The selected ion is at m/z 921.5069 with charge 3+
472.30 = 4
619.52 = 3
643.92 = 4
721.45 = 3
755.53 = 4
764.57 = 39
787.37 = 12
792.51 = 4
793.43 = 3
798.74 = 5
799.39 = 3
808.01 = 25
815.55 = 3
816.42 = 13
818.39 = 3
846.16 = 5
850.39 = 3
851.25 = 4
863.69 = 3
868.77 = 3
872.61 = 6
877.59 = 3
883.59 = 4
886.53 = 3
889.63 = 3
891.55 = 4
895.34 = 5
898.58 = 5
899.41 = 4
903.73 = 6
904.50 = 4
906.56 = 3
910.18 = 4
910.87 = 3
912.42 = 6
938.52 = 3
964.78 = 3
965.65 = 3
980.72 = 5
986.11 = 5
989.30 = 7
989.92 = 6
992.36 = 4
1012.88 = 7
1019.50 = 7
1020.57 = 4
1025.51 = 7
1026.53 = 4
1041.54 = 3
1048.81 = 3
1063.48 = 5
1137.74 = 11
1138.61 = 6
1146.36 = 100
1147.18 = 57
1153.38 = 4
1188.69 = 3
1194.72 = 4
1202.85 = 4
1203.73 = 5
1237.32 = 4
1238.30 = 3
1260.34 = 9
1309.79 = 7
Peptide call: ISSAIPVAPTHVLTENIQVNGYTLPK - probable
Molecular formula: C125H204N32O38
Calculated monoisotopic mass: 2761.5014 Da
Share of listed intensity explained: 41%
Protein: Cytochrome P450 2D4 (CGI_10016425, K1PX91)
Precursor neutral mass: 2761.499 Da
Residues whose order the peaks leave open: I1-A4, P6-L13, T14-N16, N20-L24, P25-K26
Matched peaks:
ion	m/z
y7	792.51
y8	891.55
y9	1019.50
y21^2	1146.36
y21^3	764.57
y22^2	1202.85
b5	472.30
b13^2	643.92
b16^2	816.42
b24^2	1260.34
y14-17^2	787.37
b8-18	721.45
y9 M+1	1020.57

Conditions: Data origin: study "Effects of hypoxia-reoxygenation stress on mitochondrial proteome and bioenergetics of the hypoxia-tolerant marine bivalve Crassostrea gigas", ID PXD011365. Sample species: Magallana gigas. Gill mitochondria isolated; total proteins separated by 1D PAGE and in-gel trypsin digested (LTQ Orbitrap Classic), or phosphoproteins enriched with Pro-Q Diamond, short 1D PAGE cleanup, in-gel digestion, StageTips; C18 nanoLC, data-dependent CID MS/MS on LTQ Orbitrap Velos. Sample details: material: gill mitochondria; extract: phosphoprotein-enriched mitochondrial proteins. enzyme=trypsin. The fragment scans are low resolution (about ±0.5 m/z).